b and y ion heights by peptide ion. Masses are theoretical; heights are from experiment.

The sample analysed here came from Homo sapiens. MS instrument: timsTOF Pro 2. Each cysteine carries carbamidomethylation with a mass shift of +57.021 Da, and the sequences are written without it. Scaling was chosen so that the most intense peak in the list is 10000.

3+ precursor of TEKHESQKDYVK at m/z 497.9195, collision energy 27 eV
m=673.3228 i=10000 b11²⁺;
m=498.7535 i=8374 y8²⁺;
m=712.3260 i=6499 b6;
m=631.3304 i=6377 y10²⁺;
m=359.1925 i=5625 b3;
m=496.2514 i=5498 b4;
m=567.2829 i=5498 y9²⁺;
m=524.2715 i=5000 y4;
m=625.2940 i=5000 b5;
m=409.2445 i=4375 y3;
m=840.3846 i=4375 b7;
m=390.7162 i=3501 y6²⁺;
m=623.7886 i=3501 b10²⁺;
m=652.3665 i=2625 y5;
m=542.2569 i=1625 b9²⁺;
m=695.8517 i=1500 y11²⁺;
m=996.4996 i=1500 y8;
m=867.4570 i=1375 y7;
m=246.1812 i=1250 y2

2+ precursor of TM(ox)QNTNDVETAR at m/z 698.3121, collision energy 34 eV
m=249.0904 i=10000 b2;
m=476.2463 i=6372 y4;
m=347.2037 i=6079 y3;
m=1019.4752 i=5688 y9;
m=690.3417 i=5098 y6;
m=1147.5338 i=4707 y10;
m=804.3846 i=4412 y7;
m=575.3148 i=4119 y5;
m=491.1919 i=4019 b4;
m=821.3094 i=2255 b7;
m=377.1489 i=2157 b3;
m=905.4323 i=2157 y8;
m=1221.5052 i=980 b11

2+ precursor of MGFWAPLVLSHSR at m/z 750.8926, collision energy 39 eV
m=908.5312 i=10000 y8;
m=336.1376 i=8433 b3;
m=399.2099 i=6602 y3;
m=979.5684 i=6470 y9;
m=811.4785 i=5688 y7;
m=1015.5434 i=5098 b9;
m=599.3260 i=4443 y5;
m=593.2541 i=4314 b5;
m=486.2419 i=3594 y4;
m=1165.6477 i=2810 y10;
m=522.2170 i=2681 b4;
m=690.3068 i=1699 b6;
m=698.3944 i=719 y6

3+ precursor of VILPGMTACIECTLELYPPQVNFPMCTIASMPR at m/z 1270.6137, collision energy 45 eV
m=490.2442 i=10000 y4;
m=326.2438 i=5000 b3;
m=1688.8057 i=5000 b15;
m=1163.5370 i=4565 y10;
m=783.4433 i=2610 b8;
m=1004.9757 i=2610 y17²⁺

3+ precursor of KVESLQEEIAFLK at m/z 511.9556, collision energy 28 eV
m=478.3024 i=10000 y4;
m=557.3293 i=7847 b5;
m=591.3865 i=7729 y5;
m=849.4716 i=6440 y7;
m=444.2453 i=5732 b4;
m=407.2653 i=5337 y3;
m=720.4291 i=4363 y6;
m=685.3879 i=2717 b6;
m=357.2133 i=2260 b3;
m=260.1969 i=1995 y2;
m=528.7822 i=1154 b9²⁺;
m=814.4305 i=1034 b7;
m=296.1969 i=805 y5²⁺;
m=703.3823 i=805 y12²⁺;
m=943.4731 i=769 b8;
m=977.5302 i=769 y8;
m=279.1683 i=625 b5²⁺;
m=472.2402 i=601 b8²⁺;
m=407.7189 i=505 b7²⁺;
m=1127.5942 i=457 b10;
m=228.1707 i=361 b2;
m=343.1976 i=349 b6²⁺;
m=589.3268 i=276 y10²⁺;
m=564.3008 i=264 b10²⁺;
m=489.2687 i=156 y8²⁺;
m=1056.5571 i=144 b9;
m=1274.6627 i=120 b11

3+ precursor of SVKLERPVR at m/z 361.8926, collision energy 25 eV
m=449.2851 i=10000 y7²⁺;
m=385.2376 i=8936 y6²⁺;
m=656.3839 i=8086 y5;
m=371.2401 i=5747 y3;
m=527.3412 i=4363 y4

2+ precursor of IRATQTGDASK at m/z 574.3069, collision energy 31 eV
m=305.1819 i=10000 y3;
m=843.4319 i=8853 b8;
m=914.4690 i=6782 b9;
m=234.1448 i=5400 y2;
m=420.2089 i=4368 y4;
m=578.2780 i=4368 y6;
m=1001.5010 i=2759 b10;
m=671.3835 i=2184 b6;
m=878.4214 i=1552 y9;
m=728.4050 i=1494 b7;
m=570.3358 i=1379 b5;
m=442.2773 i=1322 b4;
m=477.2303 i=1265 y5;
m=706.3366 i=632 y7;
m=1034.5225 i=632 y10

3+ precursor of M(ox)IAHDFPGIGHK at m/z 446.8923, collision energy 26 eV
m=608.3515 i=10000 y6;
m=539.7751 i=4951 y10²⁺;
m=304.6794 i=4656 y6²⁺;
m=341.1932 i=3677 y3;
m=454.2773 i=3040 y4;
m=499.7419 i=2549 b9²⁺;
m=511.2987 i=2402 y5;
m=731.3181 i=2354 b6;
m=584.2497 i=2303 b5;
m=332.1638 i=2206 b3;
m=443.1998 i=2009 b8²⁺;
m=528.2526 i=1863 b10²⁺;
m=284.1717 i=1471 y2;
m=1007.5057 i=1471 y9;
m=378.2136 i=1226 y7²⁺;
m=870.4468 i=1177 y8;
m=504.2565 i=539 y9²⁺;
m=755.4199 i=490 y7;
m=885.3923 i=490 b8

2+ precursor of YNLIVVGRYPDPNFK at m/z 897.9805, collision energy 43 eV
m=505.2769 i=10000 y4;
m=504.2816 i=9639 b4;
m=759.4399 i=8364 b7;
m=1290.6841 i=7817 b11;
m=391.1976 i=5454 b3;
m=1291.6793 i=4363 y11;
m=717.3566 i=3635 y6;
m=1093.5425 i=3635 y9;
m=1192.6110 i=2363 y10;
m=1036.5210 i=2000 y8

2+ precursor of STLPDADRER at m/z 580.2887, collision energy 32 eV
m=460.2627 i=10000 y3;
m=858.4064 i=7998 y7;
m=646.3267 i=6343 y5;
m=304.1616 i=3989 y2;
m=514.2507 i=1887 b5;
m=856.4159 i=1693 b8;
m=761.3536 i=1284 y6;
m=971.4905 i=1226 y8;
m=575.2896 i=1168 y4;
m=302.1711 i=1089 b3;
m=985.4585 i=1050 b9;
m=189.0870 i=895 b2;
m=399.2238 i=545 b4;
m=585.2878 i=428 b6;
m=700.3148 i=195 b7